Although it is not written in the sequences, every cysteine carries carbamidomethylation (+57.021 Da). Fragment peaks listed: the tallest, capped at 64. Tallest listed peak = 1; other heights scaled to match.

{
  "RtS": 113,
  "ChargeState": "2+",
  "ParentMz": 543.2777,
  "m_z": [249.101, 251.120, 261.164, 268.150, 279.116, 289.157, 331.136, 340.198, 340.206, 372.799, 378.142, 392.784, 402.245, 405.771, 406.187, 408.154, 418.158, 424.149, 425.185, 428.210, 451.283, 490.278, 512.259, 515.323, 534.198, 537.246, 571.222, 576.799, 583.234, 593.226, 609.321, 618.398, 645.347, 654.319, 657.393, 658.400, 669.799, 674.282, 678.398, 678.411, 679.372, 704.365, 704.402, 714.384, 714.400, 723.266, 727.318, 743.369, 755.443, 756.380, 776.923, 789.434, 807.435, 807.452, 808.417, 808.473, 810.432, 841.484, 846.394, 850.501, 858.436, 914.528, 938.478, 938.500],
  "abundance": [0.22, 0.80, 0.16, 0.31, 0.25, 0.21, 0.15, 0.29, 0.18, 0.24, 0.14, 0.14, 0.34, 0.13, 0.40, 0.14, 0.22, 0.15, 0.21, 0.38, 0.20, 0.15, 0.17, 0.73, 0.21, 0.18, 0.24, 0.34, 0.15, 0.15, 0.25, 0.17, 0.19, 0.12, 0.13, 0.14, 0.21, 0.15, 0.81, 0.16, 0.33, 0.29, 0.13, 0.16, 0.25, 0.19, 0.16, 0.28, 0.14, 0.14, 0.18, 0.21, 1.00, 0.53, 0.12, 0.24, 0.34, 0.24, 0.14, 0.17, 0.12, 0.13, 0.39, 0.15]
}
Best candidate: FMEYILNR - 0.99
Modified residues: none
Theoretical neutral mass: 1084.5376 Da
Precursor mass error: +3.0 ppm
Share of listed intensity explained: 32%
Backbone bonds with an ion: 6 of 7
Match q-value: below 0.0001
Neutral mass: 1084.541 Da
Peak labels: 251.120 -> a2 | 279.116 -> b2 | 289.157 -> y2 | 402.245 -> y3 | 408.154 -> b3 | 515.323 -> y4 | 571.222 -> b4 | 678.398 -> y5 | 789.434 -> y6-H2O | 807.435 -> y6 | 938.478 -> y7

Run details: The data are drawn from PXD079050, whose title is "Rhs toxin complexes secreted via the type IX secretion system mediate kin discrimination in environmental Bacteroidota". The biological material was derived from Chryseobacterium nematophagum. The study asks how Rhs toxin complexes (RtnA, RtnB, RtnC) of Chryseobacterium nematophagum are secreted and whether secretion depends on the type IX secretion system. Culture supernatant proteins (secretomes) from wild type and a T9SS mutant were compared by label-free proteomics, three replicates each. Sample conditions: material: culture supernatant (secreted proteins); time: overnight culture; extract: TCA precipitation. Peptides were produced with trypsin as the protease. Mass spectrometer used: timsTOF HT.